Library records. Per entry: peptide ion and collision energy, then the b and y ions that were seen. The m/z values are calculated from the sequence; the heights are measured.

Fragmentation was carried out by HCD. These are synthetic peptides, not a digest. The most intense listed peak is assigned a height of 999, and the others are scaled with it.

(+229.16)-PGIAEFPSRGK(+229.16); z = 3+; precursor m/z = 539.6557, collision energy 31
<peaks>
376.276 = 50 (y1)
384.244 = 20 (b2)
387.245 = 20 (y5^2+)
433.297 = 110 (y2)
460.779 = 999 (y6^2+)
497.328 = 50 (b3)
525.301 = 30 (y7^2+)
560.819 = 60 (y8^2+)
568.366 = 60 (b4)
592.835 = 40 (b9^2+)
617.361 = 20 (y9^2+)
645.872 = 40 (y10^2+)
697.408 = 360 (b5)
844.477 = 60 (b6)
</peaks>

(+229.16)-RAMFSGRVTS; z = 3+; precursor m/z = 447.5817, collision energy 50
<peaks>
104.052 = 619 (imm(M))
106.050 = 338 (y1)
193.639 = 999 (b1^2+)
207.098 = 225 (y2)
229.158 = 183 (b2^2+)
294.678 = 197 (b3^2+)
386.271 = 183 (b1)
411.728 = 324 (b5^2+)
457.308 = 211 (b2)
519.289 = 478 (y5)
606.321 = 464 (y6)
735.417 = 98 (b4)
753.389 = 141 (y7)
822.449 = 42 (b5)
879.471 = 183 (b6)
884.429 = 28 (y8)
955.467 = 56 (y9)
</peaks>

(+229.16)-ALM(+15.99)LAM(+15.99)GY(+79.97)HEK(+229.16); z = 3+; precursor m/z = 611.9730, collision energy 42
<peaks>
301.207 = 290 (b1)
321.692 = 649 (y3^2+)
376.276 = 809 (y1)
414.291 = 519 (b2)
443.207 = 180 (y4^2+)
471.718 = 280 (y5^2+)
505.318 = 999 (y2)
545.236 = 30 (y6^2+)
561.327 = 420 (b3)
580.754 = 30 (y7^2+)
637.296 = 10 (y8^2+)
642.377 = 450 (y3)
674.411 = 190 (b4)
745.448 = 120 (b5)
885.407 = 20 (y4)
942.428 = 130 (y5)
</peaks>

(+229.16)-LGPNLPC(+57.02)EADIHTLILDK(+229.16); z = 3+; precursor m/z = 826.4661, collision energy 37
<peaks>
343.254 = 270 (b1)
376.276 = 959 (y1)
400.276 = 160 (b2)
491.303 = 410 (y2)
534.834 = 100 (y7^2+)
591.376 = 60 (y8^2+)
604.387 = 709 (y3)
611.371 = 330 (b4)
684.408 = 10 (y10^2+)
717.471 = 559 (y4)
724.456 = 999 (b5)
773.898 = 190 (b12^2+)
824.422 = 170 (b13^2+)
830.555 = 500 (y5)
877.471 = 50 (y13^2+)
880.964 = 20 (b14^2+)
931.603 = 519 (y6)
937.506 = 40 (b15^2+)
981.539 = 70 (b7)
1068.661 = 160 (y7)
1110.582 = 80 (b8)
1296.646 = 629 (b10)
1409.730 = 250 (b11)
1496.852 = 50 (y11)
</peaks>

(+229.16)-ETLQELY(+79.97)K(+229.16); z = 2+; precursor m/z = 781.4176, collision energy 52
<peaks>
359.213 = 999 (b1)
376.276 = 230 (y1)
460.260 = 629 (b2)
573.345 = 230 (b3)
619.305 = 60 (y2)
701.403 = 190 (b4)
732.389 = 20 (y3)
830.446 = 90 (b5)
</peaks>

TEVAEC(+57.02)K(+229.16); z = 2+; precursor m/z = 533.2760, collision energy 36
<peaks>
231.098 = 999 (b2)
330.166 = 200 (b3)
368.697 = 30 (y4^2+)
376.276 = 280 (y1)
401.203 = 30 (b4)
536.306 = 579 (y2)
665.349 = 450 (y3)
736.386 = 739 (y4)
835.455 = 210 (y5)
</peaks>

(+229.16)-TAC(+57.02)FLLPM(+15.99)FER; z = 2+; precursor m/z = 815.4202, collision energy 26
<peaks>
175.119 = 400 (y1)
331.218 = 260 (b1)
402.255 = 210 (b2)
451.230 = 40 (y3)
562.286 = 140 (b3)
695.318 = 280 (y5)
709.354 = 170 (b4)
808.402 = 250 (y6)
822.438 = 420 (b5)
921.486 = 90 (y7)
935.522 = 999 (b6)
1068.555 = 80 (y8)
1179.610 = 30 (b8)
1228.585 = 120 (y9)
1299.622 = 160 (y10)
1455.721 = 150 (b10)
</peaks>

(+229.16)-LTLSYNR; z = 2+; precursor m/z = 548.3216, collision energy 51
<peaks>
175.119 = 999 (y1)
289.162 = 80 (y2)
343.254 = 689 (b1)
444.302 = 989 (b2)
452.225 = 50 (y3)
539.257 = 100 (y4)
557.386 = 310 (b3)
644.418 = 240 (b4)
652.341 = 50 (y5)
</peaks>

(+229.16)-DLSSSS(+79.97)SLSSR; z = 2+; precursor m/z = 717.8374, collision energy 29
<peaks>
175.119 = 839 (y1)
262.151 = 240 (y2)
345.197 = 999 (b1)
349.183 = 400 (y3)
458.281 = 310 (b2)
462.267 = 200 (y4)
545.313 = 310 (b3)
549.299 = 829 (y5)
632.345 = 290 (b4)
1090.478 = 100 (y10)
</peaks>

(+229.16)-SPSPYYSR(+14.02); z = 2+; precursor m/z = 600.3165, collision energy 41
<peaks>
189.135 = 899 (y1)
276.167 = 120 (y2)
317.202 = 999 (b1)
350.177 = 50 (y5^2+)
414.255 = 20 (b2)
439.230 = 110 (y3)
501.287 = 889 (b3)
602.293 = 80 (y4)
699.346 = 260 (y5)
761.403 = 569 (b5)
786.378 = 110 (y6)
883.431 = 669 (y7)
924.466 = 120 (b6)
1011.498 = 50 (b7)
</peaks>

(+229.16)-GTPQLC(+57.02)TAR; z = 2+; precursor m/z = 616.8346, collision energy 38
<peaks>
175.119 = 999 (y1)
246.156 = 130 (y2)
287.192 = 310 (b1)
347.204 = 100 (y3)
388.239 = 789 (b2)
507.234 = 90 (y4)
613.351 = 749 (b4)
620.318 = 100 (y5)
726.435 = 450 (b5)
845.430 = 609 (y7)
886.465 = 150 (b6)
946.477 = 110 (y8)
987.513 = 170 (b7)
1058.550 = 150 (b8)
</peaks>

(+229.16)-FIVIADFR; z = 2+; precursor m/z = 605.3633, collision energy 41
<peaks>
175.119 = 210 (y1)
322.187 = 999 (y2)
377.239 = 280 (b1)
437.214 = 10 (y3)
490.323 = 290 (b2)
508.251 = 10 (y4)
589.391 = 280 (b3)
621.336 = 20 (y5)
702.475 = 110 (b4)
720.404 = 30 (y6)
773.512 = 30 (b5)
833.488 = 40 (y7)
888.539 = 130 (b6)
</peaks>

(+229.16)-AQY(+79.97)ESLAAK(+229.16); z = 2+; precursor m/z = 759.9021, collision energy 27
<peaks>
301.207 = 769 (b1)
376.276 = 999 (y1)
429.266 = 280 (b2)
447.313 = 689 (y2)
518.350 = 559 (y3)
631.434 = 170 (y4)
672.296 = 100 (b3)
718.466 = 390 (y5)
801.338 = 240 (b4)
847.509 = 160 (y6)
888.370 = 110 (b5)
1001.454 = 200 (b6)
1072.491 = 340 (b7)
1090.538 = 110 (y7)
1143.528 = 290 (b8)
1218.597 = 70 (y8)
</peaks>

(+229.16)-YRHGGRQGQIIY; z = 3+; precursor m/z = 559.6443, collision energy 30
<peaks>
182.081 = 879 (y1)
275.171 = 440 (b2^2+)
295.165 = 360 (y2)
343.700 = 120 (b3^2+)
478.772 = 160 (b6^2+)
549.335 = 160 (b2)
564.799 = 200 (y10^2+)
571.312 = 280 (b8^2+)
635.342 = 320 (b9^2+)
691.884 = 999 (b10^2+)
748.426 = 719 (b11^2+)
991.532 = 160 (y9)
1128.591 = 120 (y10)
</peaks>